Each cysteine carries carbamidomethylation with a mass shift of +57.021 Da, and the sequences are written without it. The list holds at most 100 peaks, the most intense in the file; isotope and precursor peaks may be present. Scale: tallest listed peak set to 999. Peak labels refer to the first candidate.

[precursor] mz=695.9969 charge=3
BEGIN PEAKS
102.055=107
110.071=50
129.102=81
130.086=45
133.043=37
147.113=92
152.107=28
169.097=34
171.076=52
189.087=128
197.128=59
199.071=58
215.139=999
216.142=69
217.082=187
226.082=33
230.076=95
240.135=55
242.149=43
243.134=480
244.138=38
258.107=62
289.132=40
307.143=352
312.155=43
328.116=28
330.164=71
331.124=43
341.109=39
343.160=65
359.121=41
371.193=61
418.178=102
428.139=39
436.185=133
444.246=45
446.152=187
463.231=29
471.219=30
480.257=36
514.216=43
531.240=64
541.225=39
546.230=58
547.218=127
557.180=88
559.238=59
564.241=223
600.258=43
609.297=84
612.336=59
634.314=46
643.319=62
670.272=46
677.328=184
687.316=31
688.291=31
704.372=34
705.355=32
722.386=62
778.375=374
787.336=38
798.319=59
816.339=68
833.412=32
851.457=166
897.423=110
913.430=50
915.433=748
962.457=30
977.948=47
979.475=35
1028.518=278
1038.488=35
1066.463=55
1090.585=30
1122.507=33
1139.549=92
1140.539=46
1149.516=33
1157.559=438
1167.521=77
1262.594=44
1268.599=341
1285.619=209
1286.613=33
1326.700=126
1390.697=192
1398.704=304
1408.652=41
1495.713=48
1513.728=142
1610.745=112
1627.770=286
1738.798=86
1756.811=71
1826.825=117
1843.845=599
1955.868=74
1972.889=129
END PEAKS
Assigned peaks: 147.113: y1 +K | 307.143: y2 +C | 436.185: y3 +E | 564.241: y4 +Q | 677.328: y5 +I | 778.375: y6 +T | 915.433: y7 +H | 1028.518: y8 +I | 1157.559: y9 +E | 1285.619: y10 +Q | 643.319: y10++ | 1398.704: y11 +L | 1513.728: y12 +D | 1627.770: y13 +N | 1756.811: y14 +E | 1843.845: y15 +S | 1972.889: y16 +E | 243.134: b2 +LE | 330.164: b3 +S | 129.102: y1-H2O | 130.086: y1-NH3 | 289.132: y2-H2O | 418.178: y3-H2O | 546.230: y4-H2O | 547.218: y4-NH3 | 897.423: y7-H2O | 1139.549: y9-H2O | 1268.599: y10-NH3 | 634.314: y10-H2O++ | 1495.713: y12-H2O | 1610.745: y13-NH3 | 1738.798: y14-H2O | 1826.825: y15-NH3 | 913.430: y15-H2O++ | 1955.868: y16-NH3 | 977.948: y16-H2O++ | 312.155: b3-H2O | 670.272: b6-H2O | 215.139: a2 | 189.087: internal ES-CO | 199.071: internal ES-H2O | 217.082: internal ES | 230.076: internal ND | 242.149: internal LQ | 258.107: internal QE | 331.124: internal SEN | 341.109: internal END-H2O | 343.160: internal NDL | 359.121: internal END | 371.193: internal LQE | 446.152: internal SEND | 471.219: internal NDLQ | 480.257: internal HTIQ | 102.055: imm E | 110.071: imm H | 133.043: imm C(cam) | 216.142: a2 isotope | 244.138: b2 isotope | 1286.613: y10 isotope
First choice: LESENDLQEIHTIQECK
Conf.: confident
Chemical formula: C86H140N24O34S
Share of listed intensity explained: 81%
Cleavages seen: 16 of 16
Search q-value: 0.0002
Order not shown by the fragments: none

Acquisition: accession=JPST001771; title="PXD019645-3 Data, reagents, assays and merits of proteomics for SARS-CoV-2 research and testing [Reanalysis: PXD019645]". For digestion, trypsin was used. Analysis was carried out on Orbitrap Fusion Lumos.